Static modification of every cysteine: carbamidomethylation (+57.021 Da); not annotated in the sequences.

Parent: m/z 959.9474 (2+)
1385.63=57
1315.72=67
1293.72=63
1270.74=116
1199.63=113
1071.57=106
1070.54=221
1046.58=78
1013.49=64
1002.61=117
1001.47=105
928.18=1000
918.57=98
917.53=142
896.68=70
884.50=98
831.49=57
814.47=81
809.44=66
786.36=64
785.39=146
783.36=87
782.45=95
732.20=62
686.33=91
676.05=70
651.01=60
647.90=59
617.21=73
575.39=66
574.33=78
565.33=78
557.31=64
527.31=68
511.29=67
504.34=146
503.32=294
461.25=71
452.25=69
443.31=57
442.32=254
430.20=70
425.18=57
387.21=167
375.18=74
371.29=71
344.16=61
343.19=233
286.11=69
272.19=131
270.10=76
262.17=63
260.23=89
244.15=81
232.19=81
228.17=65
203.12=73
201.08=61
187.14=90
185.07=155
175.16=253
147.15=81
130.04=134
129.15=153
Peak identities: y_3 +PAR at 343.19, y_4 +V at 442.32, y_5 +D at 557.31, y_6 +E at 686.33, y_7 +V at 785.39, y_8 +V at 884.50, y_9 +E at 1013.49, y_10 +G at 1070.54, y_11 +E at 1199.63, y_12 +A at 1270.74, y_13 +D at 1385.63, b_2 +TT at 203.12, y_2-H2O at 228.17, y_4-NH3 at 425.18, b_2-H2O at 185.07, b_3-H2O at 286.11, b_4-H2O at 387.21, b_8-H2O at 831.49, y_1 or a_2 at 175.16, y_4 isotope at 443.31, y_7 isotope at 786.36, y_10 isotope at 1071.57
Interpretation: TTTTEDAEGEVVEDVPAR (near certain)
Chemical formula: C78H127N21O35; Theoretical neutral mass: 1917.8803 Da; Error: -0.1 ppm; Bond coverage: 12 of 17; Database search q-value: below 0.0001; Protein's organism: Mycolicibacterium smegmatis; Precursor neutral mass: 1917.880 Da

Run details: Sampled organism(s): Mycolicibacterium smegmatis. Experimental condition: material: whole cells; medium: Middlebrook 7H9; time: mid-exponential phase (OD600 0.8); genotype: wild type. Enzyme: trypsin. Run on Orbitrap Fusion. Fragment masses are of low resolution, good to about 0.5 m/z.